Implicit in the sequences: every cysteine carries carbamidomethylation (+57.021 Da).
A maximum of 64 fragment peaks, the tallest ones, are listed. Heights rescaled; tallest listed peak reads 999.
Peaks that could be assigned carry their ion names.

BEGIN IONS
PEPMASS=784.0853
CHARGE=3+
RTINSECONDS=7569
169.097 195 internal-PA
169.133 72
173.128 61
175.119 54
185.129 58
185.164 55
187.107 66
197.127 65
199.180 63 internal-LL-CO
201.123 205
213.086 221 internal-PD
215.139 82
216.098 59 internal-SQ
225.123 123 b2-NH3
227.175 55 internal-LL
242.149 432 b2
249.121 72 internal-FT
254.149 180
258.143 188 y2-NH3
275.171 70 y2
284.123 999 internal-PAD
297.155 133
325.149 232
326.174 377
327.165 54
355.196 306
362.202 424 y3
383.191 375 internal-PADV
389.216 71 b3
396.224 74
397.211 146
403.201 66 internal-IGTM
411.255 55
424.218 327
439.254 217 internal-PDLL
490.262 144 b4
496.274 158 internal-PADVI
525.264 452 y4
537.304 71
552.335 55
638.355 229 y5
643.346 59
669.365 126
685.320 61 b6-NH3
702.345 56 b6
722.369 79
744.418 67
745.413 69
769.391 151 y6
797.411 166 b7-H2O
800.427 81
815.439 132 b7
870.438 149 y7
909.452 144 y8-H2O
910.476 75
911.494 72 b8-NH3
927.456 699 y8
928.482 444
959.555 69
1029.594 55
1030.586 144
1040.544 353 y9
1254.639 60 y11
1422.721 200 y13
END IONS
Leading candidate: IQFTPDLLPADVIGTMIYSQK 0.99
Mods: none | Molecular formula: C108H172N24O32S | Calculated mass: 2349.2290 Da | Precursor error: +2.1 ppm | Intensity explained: 63% | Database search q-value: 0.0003 | Precursor neutral mass: 2349.234 Da | Stretches of unproven order: I1-Q2, P5-D6, P9-A10, D11-V12, Q20-K21

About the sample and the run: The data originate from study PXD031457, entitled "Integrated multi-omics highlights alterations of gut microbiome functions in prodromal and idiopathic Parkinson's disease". Conditions of this sample: organism: human gut metagenome; material: feces. Proteins were subjected to digestion with trypsin. The measurements were made on Q Exactive HF.